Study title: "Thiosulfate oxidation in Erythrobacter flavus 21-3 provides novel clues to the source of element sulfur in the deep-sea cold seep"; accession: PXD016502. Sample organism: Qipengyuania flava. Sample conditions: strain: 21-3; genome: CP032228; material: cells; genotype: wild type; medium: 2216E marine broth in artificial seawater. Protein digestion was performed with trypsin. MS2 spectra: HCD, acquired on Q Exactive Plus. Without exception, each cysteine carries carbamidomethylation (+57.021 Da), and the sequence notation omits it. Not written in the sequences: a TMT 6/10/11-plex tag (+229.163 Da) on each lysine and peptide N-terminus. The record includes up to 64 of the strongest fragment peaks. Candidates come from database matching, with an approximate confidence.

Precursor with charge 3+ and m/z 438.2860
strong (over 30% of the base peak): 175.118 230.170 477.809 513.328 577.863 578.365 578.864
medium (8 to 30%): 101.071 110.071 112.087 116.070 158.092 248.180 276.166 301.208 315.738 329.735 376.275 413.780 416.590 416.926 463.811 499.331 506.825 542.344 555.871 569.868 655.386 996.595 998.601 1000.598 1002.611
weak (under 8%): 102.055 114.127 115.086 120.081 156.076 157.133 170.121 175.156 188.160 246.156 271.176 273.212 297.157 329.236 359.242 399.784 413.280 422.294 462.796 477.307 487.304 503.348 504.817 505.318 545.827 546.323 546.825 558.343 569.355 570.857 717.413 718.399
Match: AKPAQALR
ID confidence: 0.99
Modified residues: only the fixed ones; Elemental formula: C53[13C]8H107N15[15N]2O14; Mass error: -2.3 ppm; Matched intensity: 42%; Cleavages seen: 6 of 7; Neutral mass: 1311.836 Da
Peak identities: 175.118 = y1; 477.809 = b5 2+; 230.170 = cleaved tag; 513.328 = b6 2+; 655.386 = y6; 329.735 = b2 2+; 413.780 = b4 2+; 569.868 = b7 2+; 158.092 = y1-NH3; 112.087 = imm(R-NH3); 506.825 = y7 2+; 301.208 = b1; 101.071 = imm(Q); 271.176 = y2-NH3; 273.212 = a1; 297.157 = int(PAQ); 359.242 = y3; 504.817 = b6-NH3 2+